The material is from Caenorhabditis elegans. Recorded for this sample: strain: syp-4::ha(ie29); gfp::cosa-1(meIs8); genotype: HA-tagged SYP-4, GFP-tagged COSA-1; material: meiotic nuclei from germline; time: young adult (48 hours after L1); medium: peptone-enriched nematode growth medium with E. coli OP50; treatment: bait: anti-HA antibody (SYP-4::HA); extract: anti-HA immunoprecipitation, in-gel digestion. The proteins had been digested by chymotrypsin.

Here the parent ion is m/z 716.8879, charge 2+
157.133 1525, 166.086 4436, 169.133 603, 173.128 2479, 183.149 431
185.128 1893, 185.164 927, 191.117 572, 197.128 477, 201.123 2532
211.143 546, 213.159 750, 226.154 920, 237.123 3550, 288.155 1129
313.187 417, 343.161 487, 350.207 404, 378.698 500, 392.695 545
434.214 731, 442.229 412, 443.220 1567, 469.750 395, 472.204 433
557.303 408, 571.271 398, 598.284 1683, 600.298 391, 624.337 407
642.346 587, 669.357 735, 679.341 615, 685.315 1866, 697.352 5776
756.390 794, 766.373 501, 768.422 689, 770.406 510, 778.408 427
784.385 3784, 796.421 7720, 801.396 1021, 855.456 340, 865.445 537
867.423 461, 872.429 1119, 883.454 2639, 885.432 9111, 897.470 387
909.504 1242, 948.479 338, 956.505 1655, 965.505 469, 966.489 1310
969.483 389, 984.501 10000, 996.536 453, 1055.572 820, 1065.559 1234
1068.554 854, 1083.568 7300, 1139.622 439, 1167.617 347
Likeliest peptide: SLSPKEQDVVIAF
Reliability: 0.99
Not ruled out: none
Precursor error: +0.2 ppm | Share of listed intensity explained: 66% | Backbone bonds with an ion: 9 of 12 | Protein: Propionyl-CoA carboxylase alpha chain, mitochondrial (pcca-1, Q19842) | Location: 502-514 | Organism: Caenorhabditis elegans | Peptide ends: one end was not made by the enzyme
Labelled peaks:
  157.133 internal IA-CO
  166.086 y1
  173.128 a2
  185.128 internal IA
  185.164 internal VI-CO
  201.123 b2
  213.159 internal VI
  226.154 internal PK
  237.123 y2
  288.155 b3
  313.187 internal SPK
  343.161 internal QDV
  350.207 y3
  434.214 b8-H2O^2+
  442.229 internal SPKE
  443.220 b8^2+
  472.204 internal EQDV
  598.284 internal PKEQD
  624.337 b6-H2O
  642.346 b6
  697.352 internal PKEQDV
  770.406 b7
  867.423 b8-H2O
  885.432 b8
  956.505 a9
  966.489 b9-H2O
  984.501 b9
  1055.572 a10
  1065.559 b10-H2O
  1083.568 b10